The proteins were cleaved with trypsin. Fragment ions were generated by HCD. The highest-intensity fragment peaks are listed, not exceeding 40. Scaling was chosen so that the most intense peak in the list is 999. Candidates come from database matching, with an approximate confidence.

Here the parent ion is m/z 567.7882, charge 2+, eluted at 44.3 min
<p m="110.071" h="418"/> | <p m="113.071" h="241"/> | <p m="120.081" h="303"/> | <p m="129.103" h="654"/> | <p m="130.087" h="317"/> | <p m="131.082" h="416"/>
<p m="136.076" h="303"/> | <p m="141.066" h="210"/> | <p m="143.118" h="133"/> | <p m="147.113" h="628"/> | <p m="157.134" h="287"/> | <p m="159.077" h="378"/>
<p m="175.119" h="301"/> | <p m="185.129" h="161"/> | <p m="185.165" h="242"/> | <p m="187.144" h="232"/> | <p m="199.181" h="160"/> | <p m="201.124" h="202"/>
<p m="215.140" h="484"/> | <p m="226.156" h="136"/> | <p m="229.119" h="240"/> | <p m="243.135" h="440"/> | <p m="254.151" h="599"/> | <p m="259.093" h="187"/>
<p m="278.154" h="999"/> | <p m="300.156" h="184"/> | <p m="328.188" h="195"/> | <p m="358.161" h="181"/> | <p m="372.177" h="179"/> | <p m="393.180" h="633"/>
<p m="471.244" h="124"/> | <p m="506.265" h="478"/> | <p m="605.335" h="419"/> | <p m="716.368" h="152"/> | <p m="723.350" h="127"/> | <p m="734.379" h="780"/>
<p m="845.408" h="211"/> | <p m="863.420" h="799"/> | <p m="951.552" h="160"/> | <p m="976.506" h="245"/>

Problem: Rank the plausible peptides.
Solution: GTLEEVIDMK (99%)

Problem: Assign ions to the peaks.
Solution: y2 = 278.154; y7 = 863.420; y6 = 734.379; y1-18 = 129.103; y3 = 393.180; y1 = 147.113; b3-18 = 254.151; internal TL = 215.140; y4 = 506.265; internal LE = 243.135; y5 = 605.335; a2 = 131.082; b2 = 159.077; y1-17 = 130.087; y8 = 976.506; internal EV = 229.119; internal TL-28 = 187.144; y7-18 = 845.408; b2-18 = 141.066; internal EV-28 = 201.124; internal VID = 328.188; internal EE = 259.093; internal EEV = 358.161; internal LEE = 372.177; y6-18 = 716.368; internal LEEV = 471.244

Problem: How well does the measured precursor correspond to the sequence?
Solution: Calculated m/z 567.7892 implies an error of -1.7 ppm.

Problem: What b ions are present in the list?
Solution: b2.

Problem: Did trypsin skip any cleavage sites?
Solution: Missed cleavages: none.